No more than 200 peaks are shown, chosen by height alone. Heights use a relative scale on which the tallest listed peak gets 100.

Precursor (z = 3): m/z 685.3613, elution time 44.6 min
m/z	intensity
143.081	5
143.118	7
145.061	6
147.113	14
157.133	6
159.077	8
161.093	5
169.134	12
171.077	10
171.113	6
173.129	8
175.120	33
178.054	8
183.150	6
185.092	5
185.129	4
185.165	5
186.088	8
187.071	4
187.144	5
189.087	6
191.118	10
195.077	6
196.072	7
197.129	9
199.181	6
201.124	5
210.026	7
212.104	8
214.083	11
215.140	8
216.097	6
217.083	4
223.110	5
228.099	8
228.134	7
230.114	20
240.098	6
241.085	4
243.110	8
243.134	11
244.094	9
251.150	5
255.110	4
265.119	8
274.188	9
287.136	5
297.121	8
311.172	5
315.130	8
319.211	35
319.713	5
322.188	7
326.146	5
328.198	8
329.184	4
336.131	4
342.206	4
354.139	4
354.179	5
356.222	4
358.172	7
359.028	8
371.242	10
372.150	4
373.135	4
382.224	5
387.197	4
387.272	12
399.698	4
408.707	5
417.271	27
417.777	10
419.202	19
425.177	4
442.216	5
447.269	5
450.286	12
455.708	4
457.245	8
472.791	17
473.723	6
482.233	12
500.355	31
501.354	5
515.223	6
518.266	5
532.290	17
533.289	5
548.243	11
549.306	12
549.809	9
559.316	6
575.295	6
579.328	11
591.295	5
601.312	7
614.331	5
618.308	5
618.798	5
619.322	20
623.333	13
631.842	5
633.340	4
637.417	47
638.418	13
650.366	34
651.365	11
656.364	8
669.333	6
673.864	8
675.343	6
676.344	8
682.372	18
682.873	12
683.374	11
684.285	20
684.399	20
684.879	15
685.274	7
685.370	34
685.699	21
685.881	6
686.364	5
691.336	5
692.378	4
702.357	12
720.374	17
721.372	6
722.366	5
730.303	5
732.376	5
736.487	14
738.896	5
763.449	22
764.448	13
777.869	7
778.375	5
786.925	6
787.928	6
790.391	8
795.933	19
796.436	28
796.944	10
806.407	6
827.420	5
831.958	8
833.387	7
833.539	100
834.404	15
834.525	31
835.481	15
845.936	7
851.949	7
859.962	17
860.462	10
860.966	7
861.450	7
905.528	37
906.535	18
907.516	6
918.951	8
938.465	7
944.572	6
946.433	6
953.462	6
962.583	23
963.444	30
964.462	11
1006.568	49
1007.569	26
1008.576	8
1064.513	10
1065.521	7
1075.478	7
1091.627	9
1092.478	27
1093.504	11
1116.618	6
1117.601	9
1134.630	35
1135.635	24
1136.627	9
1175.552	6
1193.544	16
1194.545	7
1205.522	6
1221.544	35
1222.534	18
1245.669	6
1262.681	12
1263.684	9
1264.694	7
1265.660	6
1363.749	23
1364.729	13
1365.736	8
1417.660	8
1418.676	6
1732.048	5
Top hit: RFDLSTNEEEPVHLIVR (prob. 0.99)
Chemical formula: C90H144N26O29; Calculated mass: 2053.0593 Da; Share of listed intensity explained: 34%; Bonds covered: 14 of 16; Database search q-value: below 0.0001; Taxon: Gibberella zeae
Peak annotations:
833.539,y7
637.417,y5
319.211,y5²⁺
1221.544,b10
175.120,y1
500.355,y4
963.444,b8
417.271,y7²⁺
962.583,y8
619.322,b5
419.202,b3
472.791,y8-H2O²⁺
532.290,b4
720.374,b6
1193.544,a10
834.404,b7
736.487,y6
638.418,y5 iso1
387.272,y3
482.233,b8²⁺
169.134,internal-PV-CO
702.357,b6-H2O
171.077,internal-ST-H2O
417.777,y7²⁺ iso1
274.188,y2
244.094,internal-NE
1091.627,y9
197.129,internal-PV
1417.660,b12
173.129,internal-LS-CO
601.312,b5-H2O
1194.545,a10 iso1
777.869,b13²⁺
1075.478,b9-NH3
944.572,y8-H2O
946.433,b8-NH3
216.097,internal-TN
721.372,b6 iso1
189.087,internal-ST
473.723,b8-NH3²⁺
251.150,internal-HL
201.124,internal-LS
501.354,y4 iso1
319.713,y5²⁺ iso1
778.375,b13²⁺ iso1
533.289,b4 iso1
408.707,b7-H2O²⁺
161.093,internal-ST-CO
373.135,internal-NEE
692.378,a6

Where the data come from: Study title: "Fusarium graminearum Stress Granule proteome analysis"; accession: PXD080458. Sampled organism(s): Fusarium graminearum. The sample: extract: stress granule-enriched fraction. Proteolysis: trypsin. Tandem mass spectra were obtained on Q Exactive.